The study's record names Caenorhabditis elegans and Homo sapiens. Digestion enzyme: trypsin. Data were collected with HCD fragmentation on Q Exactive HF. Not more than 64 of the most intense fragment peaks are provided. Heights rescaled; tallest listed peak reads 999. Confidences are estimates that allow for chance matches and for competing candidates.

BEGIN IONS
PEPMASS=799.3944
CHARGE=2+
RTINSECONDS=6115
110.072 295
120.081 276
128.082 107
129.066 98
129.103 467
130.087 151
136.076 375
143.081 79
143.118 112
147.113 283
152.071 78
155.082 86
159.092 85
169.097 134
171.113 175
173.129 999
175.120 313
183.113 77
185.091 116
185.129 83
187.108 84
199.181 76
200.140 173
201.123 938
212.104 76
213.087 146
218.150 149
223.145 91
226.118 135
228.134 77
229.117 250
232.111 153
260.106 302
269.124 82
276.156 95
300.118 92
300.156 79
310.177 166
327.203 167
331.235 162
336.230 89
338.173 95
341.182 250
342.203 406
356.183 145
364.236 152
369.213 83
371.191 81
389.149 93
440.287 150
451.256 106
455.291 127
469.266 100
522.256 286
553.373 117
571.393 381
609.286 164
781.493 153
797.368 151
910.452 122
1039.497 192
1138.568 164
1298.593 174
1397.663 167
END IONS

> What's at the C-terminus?
The residue is tyrosine (Y).

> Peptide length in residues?
Number of residues: 14.

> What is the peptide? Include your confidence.
TVVC(cam)VELSTSPDKY (99%)

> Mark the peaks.
Y immonium	136.076
a2	173.129
b2-H2O	183.113
b2	201.123
internal SPD	300.118
y2	310.177
internal PDK	341.182
internal VEL	342.203
internal C(cam)VE	389.149
y4	522.256
y5	609.286
y7	797.368
y8	910.452
y9	1039.497
y10	1138.568
y11	1298.593
y12	1397.663

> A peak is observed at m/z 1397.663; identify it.
m/z 1397.663 is assigned as y12, that is, the last 12 residues (VCVELSTSPDKY), charge 1+.